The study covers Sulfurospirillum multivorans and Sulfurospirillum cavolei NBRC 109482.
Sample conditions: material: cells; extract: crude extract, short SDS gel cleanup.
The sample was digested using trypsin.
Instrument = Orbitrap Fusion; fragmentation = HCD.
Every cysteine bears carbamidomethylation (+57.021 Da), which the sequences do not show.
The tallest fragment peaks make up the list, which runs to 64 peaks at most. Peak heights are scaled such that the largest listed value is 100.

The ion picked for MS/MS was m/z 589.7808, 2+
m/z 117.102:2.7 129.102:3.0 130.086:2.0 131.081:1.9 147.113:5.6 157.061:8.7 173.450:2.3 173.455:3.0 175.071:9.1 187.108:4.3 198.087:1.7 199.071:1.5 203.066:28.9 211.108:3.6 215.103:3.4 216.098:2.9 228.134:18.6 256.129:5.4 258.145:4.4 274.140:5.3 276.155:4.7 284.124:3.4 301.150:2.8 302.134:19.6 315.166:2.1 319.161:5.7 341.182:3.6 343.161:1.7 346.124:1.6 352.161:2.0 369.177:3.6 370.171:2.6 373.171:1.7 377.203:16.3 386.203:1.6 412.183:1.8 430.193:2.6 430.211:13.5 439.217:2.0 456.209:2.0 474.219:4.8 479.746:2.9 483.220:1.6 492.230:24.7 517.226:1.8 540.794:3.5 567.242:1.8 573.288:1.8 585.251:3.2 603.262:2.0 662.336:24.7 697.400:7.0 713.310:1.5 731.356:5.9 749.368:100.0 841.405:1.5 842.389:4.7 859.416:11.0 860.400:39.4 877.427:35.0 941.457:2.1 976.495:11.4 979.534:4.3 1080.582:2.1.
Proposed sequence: SDVQSAVDTEK
Conf.: secure
Calculated mass: 1177.5463 Da
Precursor mass error: +0.7 ppm
Backbone bonds with an ion: 8 of 10
From protein: Outer membrane receptor (SMUL_2085, A0AA86AM44)
Location: 28-38
Species: Sulfurospirillum multivorans
Peak labels:
y1-H2O 129.102
y1-NH3 130.086
y1 147.113
a2 175.071
DV-CO internal 187.108
QS-H2O internal 198.087
b2 203.066
DV internal 215.103
QS internal 216.098
VQ internal 228.134
y2-H2O 258.145
a3 274.140
y2 276.155
b3-H2O 284.124
b3 302.134
VQS internal 315.166
DVQ internal 343.161
DTE internal 346.124
SAVD internal 373.171
y3 377.203
VQSA internal 386.203
b4-H2O 412.183
b4 430.193
y8-H2O^2+ 430.211
y8^2+ 439.217
y4-H2O 474.219
y9-H2O^2+ 479.746
y4 492.230
b5 517.226
y5-H2O 573.288
y6 662.336
y7-H2O 731.356
y7 749.368
y8-H2O 859.416
y8-NH3 860.400
y8 877.427
y9 976.495